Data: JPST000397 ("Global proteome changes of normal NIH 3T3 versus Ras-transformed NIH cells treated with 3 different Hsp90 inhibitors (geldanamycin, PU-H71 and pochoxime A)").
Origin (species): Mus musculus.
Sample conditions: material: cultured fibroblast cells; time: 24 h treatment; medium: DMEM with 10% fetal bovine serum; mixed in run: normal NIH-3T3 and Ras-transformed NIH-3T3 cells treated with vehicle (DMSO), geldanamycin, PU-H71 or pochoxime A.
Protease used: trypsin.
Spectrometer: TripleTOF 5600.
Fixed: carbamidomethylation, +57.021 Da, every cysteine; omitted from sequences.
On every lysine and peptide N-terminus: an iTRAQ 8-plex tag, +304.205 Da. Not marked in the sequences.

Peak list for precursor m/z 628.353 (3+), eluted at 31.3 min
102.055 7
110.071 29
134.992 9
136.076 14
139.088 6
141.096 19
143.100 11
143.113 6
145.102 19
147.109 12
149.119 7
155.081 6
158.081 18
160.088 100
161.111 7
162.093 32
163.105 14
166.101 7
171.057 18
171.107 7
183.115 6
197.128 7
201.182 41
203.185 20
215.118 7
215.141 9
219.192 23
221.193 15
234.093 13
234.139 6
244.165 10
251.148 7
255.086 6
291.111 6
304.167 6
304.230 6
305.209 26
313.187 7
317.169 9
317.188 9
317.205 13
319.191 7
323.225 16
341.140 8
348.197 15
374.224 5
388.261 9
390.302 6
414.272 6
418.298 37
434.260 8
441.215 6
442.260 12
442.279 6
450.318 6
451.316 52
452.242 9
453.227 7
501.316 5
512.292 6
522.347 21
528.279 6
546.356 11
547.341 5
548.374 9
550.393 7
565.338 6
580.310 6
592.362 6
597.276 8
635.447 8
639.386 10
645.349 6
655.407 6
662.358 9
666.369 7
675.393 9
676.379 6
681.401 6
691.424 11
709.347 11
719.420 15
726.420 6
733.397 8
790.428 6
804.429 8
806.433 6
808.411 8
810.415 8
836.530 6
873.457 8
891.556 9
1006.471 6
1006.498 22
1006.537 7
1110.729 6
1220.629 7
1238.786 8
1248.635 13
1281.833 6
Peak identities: 102.055: E immonium; 374.224: y4-NH3²⁺; 390.302: a1; 418.298: b1; 451.316: y1; 522.347: y2; 546.356: b2; 635.447: y3; 675.393: b3; 733.397: y10²⁺; 804.429: b4; 873.457: b5-H2O; 1006.498: b6; 1220.629: a8; 1248.635: b8
Peptide matches:
- LQEESDLELAK (high)
Modifications: only the fixed ones; Matched intensity: 19%; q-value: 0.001; Neutral mass: 1882.037 Da; Residues whose order the peaks leave open: S5-D6, L7-E8